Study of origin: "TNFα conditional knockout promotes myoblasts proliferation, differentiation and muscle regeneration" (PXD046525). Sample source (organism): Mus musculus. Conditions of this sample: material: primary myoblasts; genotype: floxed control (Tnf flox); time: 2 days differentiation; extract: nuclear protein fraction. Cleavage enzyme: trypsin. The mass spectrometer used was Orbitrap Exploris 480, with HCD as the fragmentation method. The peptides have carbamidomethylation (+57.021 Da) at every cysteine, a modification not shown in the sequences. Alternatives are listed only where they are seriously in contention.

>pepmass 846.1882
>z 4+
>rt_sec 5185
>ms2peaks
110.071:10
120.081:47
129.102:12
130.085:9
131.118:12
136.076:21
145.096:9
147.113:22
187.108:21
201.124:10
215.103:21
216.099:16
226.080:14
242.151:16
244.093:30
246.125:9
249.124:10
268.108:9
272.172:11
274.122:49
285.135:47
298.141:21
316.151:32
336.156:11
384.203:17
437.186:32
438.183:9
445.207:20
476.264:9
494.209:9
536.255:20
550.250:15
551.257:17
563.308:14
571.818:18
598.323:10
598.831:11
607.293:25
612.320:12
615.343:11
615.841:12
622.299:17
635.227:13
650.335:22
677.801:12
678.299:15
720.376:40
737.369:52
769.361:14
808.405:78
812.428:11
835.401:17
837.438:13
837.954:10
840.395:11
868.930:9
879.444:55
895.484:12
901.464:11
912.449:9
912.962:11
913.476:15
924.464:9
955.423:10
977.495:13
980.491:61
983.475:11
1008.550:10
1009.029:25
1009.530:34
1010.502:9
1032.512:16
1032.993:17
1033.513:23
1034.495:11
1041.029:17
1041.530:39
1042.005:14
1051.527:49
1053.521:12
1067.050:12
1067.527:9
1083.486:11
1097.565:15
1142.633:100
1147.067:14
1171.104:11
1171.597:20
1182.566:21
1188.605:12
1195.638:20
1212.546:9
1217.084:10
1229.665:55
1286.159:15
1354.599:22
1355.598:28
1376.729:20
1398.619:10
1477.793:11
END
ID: FHVDISLTQFIQEYSHLQPGDHLTDVTLK
Confidence: 0.90
Other contenders: none
Mods: none
Elemental formula: C154H233N39O47
Monoisotopic mass: 3380.7041 Da
Error: +5.8 ppm
Share of listed intensity explained: 20%
Cleavages seen: 11 of 28
Protein's organism: Mus musculus
Observed mass: 3380.724 Da
Assigned peaks: immonium H 110.071, immonium F 120.081, y1-18 129.102, y1-17 130.085, immonium Y 136.076, y1 147.113, b2 285.135, b3 384.203, y11(2+) 598.323, b5 612.320, b7 812.428, b8-18 895.484, b8 913.476, y18-17(2+) 1032.512, y18(2+) 1041.029, b9 1041.530, y19(2+) 1097.565, b20(2+) 1171.104, b10-17 1171.597, b10 1188.605, y11 1195.638